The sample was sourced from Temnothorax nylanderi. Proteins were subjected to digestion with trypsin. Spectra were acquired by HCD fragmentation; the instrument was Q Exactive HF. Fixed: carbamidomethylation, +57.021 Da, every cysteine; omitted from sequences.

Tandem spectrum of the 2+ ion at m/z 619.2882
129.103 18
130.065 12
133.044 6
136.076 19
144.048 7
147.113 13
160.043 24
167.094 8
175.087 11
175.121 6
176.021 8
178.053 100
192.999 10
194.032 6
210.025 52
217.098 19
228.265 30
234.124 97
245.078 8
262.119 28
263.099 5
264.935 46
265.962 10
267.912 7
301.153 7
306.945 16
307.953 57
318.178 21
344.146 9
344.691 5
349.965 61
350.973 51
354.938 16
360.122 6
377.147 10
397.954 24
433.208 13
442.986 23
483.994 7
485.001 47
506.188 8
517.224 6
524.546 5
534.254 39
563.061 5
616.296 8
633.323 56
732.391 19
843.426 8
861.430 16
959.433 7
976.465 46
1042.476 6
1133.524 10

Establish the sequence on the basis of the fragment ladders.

Converting the precursor at m/z 619.2882 (2+) to neutral mass gives 1236.562 Da.

y ions: C-terminus first, starting mass water plus a proton (19.018):
y1 147.113: +128.095 = K
y3 318.178: +171.065 = a gap consistent with G + N
y4 433.208: +115.030 = D
y5 534.254: +101.046 = T
y6 633.323: +99.069 = V
y7 732.391: +99.068 = V
y8 861.430: +129.039 = E
y9 976.465: +115.035 = D
From: last y ion; to: whole peptide (MH+); difference: 261.10 = a gap consistent with F + N

b-ion series, N-terminus onward, starting at 1.007 (a proton):
b2 262.119: +261.112 = a gap consistent with F + N
b3 377.147: +115.028 = D
b4 506.188: +129.041 = E

What the steps support is (261.112 Da)DEVVTD(171.065 Da)K; they leave the rest open.

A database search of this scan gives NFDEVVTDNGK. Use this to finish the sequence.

NF weighs 261.111, for the gap of 261.112.
NG weighs 171.064, for the gap of 171.065.
The peptide's calculated mass is 1236.562 Da.

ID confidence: very strong, 99%
Annotated peaks:
y1: 147.113
y3: 318.178
y4: 433.208
y5: 534.254
y6: 633.323
y7: 732.391
y8: 861.430
y9: 976.465
b2: 262.119
b3: 377.147
b4: 506.188
y1-H2O: 129.103
y3-NH3: 301.153
y5-NH3: 517.224
y6-NH3: 616.296
y8-H2O: 843.426
y9-NH3: 959.433
b3-NH3: 360.122
a2: 234.124
int. DEV: 344.146